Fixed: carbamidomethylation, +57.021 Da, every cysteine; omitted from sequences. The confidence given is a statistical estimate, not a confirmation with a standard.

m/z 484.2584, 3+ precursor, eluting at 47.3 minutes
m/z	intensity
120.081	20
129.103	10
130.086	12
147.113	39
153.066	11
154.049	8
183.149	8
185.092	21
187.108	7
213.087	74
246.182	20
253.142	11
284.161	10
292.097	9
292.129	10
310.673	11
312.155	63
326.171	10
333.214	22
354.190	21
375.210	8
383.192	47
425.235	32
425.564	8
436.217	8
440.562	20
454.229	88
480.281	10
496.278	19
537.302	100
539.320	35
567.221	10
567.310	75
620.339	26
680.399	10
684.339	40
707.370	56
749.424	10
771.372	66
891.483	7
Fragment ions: 120.081 [Imm-F], 129.103 [y1-H2O], 130.086 [y1-NH3], 147.113 [y1], 183.149 [a2], 185.092 [int. PD-CO], 187.108 [int. SV], 213.087 [int. PD], 246.182 [y2], 292.097 [int. SM(ox)G], 292.129 [int. GFS], 312.155 [int. PDV], 326.171 [b3], 333.214 [y3], 383.192 [int. PDVA], 454.229 [int. PDVAA], 480.281 [y4], 496.278 [b5], 537.302 [y5], 539.320 [a6], 567.310 [b6], 620.339 [y6-CH4SO], 680.399 [b7], 684.339 [y6], 707.370 [y7-CH4SO], 749.424 [b8-H2O], 771.372 [y7]
Peptide candidates:
1. IPDVAALSM(ox)GFSVK, probability 99%
PTMs: oxidation on M9; Theoretical neutral mass: 1449.7538 Da; Error: -0.3 ppm; Matched intensity: 85%; Bonds covered: 10 of 13; From protein: Renin receptor (ATP6AP2, O75787)

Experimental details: The sample derives from Homo sapiens. Enzyme used for proteolysis: trypsin. Fragmentation: HCD.